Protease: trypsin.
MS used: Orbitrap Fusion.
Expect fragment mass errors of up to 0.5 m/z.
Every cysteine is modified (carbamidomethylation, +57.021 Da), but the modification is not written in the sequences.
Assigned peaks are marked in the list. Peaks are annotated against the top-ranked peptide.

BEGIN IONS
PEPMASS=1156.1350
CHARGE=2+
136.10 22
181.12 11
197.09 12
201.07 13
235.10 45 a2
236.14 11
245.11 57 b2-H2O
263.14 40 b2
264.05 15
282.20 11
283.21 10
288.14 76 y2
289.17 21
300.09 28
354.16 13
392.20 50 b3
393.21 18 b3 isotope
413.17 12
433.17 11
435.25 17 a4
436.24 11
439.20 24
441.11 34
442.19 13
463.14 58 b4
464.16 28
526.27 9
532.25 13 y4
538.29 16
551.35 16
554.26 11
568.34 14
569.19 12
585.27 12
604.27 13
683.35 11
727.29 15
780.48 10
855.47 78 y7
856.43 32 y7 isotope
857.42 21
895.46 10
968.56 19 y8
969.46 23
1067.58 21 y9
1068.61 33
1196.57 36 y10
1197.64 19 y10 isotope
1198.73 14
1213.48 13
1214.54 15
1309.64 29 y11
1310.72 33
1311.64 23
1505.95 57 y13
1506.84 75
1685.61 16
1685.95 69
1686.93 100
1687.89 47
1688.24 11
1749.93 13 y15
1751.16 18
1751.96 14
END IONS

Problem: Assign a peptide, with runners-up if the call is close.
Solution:
  YVEAVPM[+15.9949]PVLEVLPLIEDIR, 99%

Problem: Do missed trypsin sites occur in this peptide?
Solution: There are none.